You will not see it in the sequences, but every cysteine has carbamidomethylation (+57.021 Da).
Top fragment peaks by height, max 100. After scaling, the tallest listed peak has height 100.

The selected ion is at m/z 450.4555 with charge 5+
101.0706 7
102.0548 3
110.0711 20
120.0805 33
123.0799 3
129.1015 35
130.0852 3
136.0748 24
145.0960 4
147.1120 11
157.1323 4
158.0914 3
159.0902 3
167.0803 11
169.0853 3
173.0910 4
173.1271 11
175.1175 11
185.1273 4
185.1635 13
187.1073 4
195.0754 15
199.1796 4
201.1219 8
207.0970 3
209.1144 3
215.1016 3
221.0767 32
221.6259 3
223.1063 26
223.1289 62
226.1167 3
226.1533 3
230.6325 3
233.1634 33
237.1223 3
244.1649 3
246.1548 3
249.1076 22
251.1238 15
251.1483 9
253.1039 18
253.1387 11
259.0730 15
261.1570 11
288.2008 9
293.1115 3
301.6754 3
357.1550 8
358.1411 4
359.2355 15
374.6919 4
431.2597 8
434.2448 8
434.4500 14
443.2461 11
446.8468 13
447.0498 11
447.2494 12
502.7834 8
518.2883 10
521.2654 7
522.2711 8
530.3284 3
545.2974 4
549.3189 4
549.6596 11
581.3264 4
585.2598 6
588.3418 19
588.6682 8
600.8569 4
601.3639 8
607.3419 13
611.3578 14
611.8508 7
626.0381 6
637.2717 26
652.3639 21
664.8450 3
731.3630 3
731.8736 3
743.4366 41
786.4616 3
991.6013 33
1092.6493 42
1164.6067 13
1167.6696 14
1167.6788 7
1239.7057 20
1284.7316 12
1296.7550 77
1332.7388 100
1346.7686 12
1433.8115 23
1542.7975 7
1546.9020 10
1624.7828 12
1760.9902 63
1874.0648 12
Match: QM[Oxidation]VIDVLHPGKATVPKTEIR [0.99]
Molecular formula: C99H170N28O29S
Measured neutral mass: 2247.241 Da
Assigned peaks: 101.0706 a1, 102.0548 imm. E, 110.0711 imm. H, 158.0914 y1-NH3, 175.1175 y1, 259.0730 b2-NH3, 288.2008 y2, 357.1550 b3-H2O, 358.1411 b3-NH3, 446.8468 prec-H2O^5, 447.0498 prec-NH3^5, 447.2494 prec-NH3^5 M+1, 518.2883 y4, 585.2598 b5-H2O, 743.4366 y6, 1296.7550 y12, 1433.8115 y13, 1546.9020 y14, 1760.9902 y16, 1874.0648 y17

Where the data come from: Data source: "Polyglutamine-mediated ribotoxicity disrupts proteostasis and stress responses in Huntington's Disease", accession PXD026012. Species in the dataset: Homo sapiens and Mus musculus. Sample details: method: HCD, Orbitrap MS/MS peak list (MaxQuant). The proteins had been digested by trypsin. The software merged each recognised isotope cluster into one peak at charge 1.